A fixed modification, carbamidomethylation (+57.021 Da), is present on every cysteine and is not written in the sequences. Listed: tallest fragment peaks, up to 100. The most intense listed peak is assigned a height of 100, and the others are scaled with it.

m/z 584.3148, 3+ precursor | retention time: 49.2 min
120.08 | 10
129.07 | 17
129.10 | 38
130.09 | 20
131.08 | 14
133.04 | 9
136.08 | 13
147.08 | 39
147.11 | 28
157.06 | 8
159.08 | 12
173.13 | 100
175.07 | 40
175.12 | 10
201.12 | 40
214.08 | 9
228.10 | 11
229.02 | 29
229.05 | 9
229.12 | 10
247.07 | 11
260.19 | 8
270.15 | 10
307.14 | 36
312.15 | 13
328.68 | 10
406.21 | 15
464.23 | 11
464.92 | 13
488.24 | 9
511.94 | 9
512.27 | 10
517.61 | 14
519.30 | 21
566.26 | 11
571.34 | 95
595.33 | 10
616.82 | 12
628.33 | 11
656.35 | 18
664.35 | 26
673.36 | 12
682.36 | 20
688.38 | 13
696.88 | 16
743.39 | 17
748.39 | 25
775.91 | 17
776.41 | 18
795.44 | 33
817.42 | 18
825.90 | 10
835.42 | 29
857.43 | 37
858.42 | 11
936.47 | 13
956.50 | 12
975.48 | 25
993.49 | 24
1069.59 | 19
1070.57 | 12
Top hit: SLSAHSVLVNSHLVCK (99%)
Modified residues: only the fixed ones
Chemical formula: C75H127N23O23S
Theoretical neutral mass: 1749.9196 Da
Mass error: +1.7 ppm
Bonds covered: 11 of 15
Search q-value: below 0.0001
Source protein: Ephrin type-B receptor 6 (EPHB6, O15197)
Residues whose order the peaks leave open: S1-L2, S3-A4, H5-V7
Peak labels: 129.10: y1-H2O; 130.09: y1-NH3; 131.08: SA-CO internal; 133.04: imm(C(cam)); 147.11: y1; 159.08: SA internal; 173.13: a2; 201.12: b2; 270.15: b3-H2O; 307.14: y2; 328.68: y5(2+); 406.21: y3; 517.61: y14(3+); 519.30: y4; 616.82: b12(2+); 656.35: y5; 664.35: b7-H2O; 673.36: b13(2+); 682.36: b7; 696.88: y12(2+); 743.39: y6; 775.91: y14(2+); 776.41: y14(2+) 13C; 795.44: b8; 857.43: y7; 956.50: y8; 1069.59: y9

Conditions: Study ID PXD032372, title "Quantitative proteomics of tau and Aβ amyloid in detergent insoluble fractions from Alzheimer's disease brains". Species of origin: Homo sapiens. Conditions of this sample: material: frontal cortex; clinical group: Alzheimer's disease. The peptides result from digestion with trypsin. Instrument: Orbitrap Eclipse; fragmentation: HCD.